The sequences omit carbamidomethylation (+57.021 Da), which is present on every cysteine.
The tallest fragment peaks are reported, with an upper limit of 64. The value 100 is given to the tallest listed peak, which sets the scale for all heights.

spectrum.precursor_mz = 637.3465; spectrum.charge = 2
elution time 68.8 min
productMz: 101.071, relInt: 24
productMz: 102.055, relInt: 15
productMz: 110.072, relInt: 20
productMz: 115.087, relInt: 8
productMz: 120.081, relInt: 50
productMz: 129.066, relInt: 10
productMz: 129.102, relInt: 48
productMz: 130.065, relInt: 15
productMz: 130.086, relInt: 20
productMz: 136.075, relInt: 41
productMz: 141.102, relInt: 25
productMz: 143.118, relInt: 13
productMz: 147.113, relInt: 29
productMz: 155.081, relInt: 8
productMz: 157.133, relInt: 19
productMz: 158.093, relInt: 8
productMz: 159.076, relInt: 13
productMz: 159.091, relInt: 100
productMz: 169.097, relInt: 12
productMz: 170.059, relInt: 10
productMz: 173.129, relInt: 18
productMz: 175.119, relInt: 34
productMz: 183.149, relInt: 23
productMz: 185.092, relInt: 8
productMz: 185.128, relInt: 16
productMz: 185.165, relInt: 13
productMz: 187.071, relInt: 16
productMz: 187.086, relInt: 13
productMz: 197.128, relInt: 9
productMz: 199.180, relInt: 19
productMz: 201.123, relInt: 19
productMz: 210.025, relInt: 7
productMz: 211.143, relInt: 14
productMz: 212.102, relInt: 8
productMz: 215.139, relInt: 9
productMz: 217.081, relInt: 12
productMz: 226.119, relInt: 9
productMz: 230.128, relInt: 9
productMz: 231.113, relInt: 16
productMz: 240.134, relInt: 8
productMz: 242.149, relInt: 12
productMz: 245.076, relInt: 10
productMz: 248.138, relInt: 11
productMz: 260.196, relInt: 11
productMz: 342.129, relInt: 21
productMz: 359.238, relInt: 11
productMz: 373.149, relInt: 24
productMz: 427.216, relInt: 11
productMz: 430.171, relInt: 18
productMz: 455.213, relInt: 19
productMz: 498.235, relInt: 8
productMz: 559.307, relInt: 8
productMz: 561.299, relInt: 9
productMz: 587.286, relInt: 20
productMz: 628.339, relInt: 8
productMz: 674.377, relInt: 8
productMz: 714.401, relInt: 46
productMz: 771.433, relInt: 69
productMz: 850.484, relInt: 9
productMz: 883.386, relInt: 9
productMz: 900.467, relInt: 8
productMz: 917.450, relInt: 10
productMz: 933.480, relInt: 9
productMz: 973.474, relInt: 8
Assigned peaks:
120.081: imm F
129.102: y1-H2O
714.401: y6
147.113: y1
373.149: b3-NH3
101.071: a1
342.129: internal PED
130.086: y1-NH3
455.213: internal IPED
430.171: b4-NH3
102.055: imm E
248.138: a2
260.196: y2
883.386: b8-H2O
628.339: precursor-H2O(2+)
Rank 1: QFNGIPEDIIK - probable, 90%
Mods: none; Formula: C58H92N14O18; Matched intensity: 31%; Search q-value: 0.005; Order not shown by the fragments: Q1-I5, P6-I9

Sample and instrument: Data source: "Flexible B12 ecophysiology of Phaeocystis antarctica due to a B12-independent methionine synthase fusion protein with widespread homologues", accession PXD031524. Sample source (organism): Phaeocystis antarctica. Protease for the digest: trypsin. Note that the instrument was Q Exactive.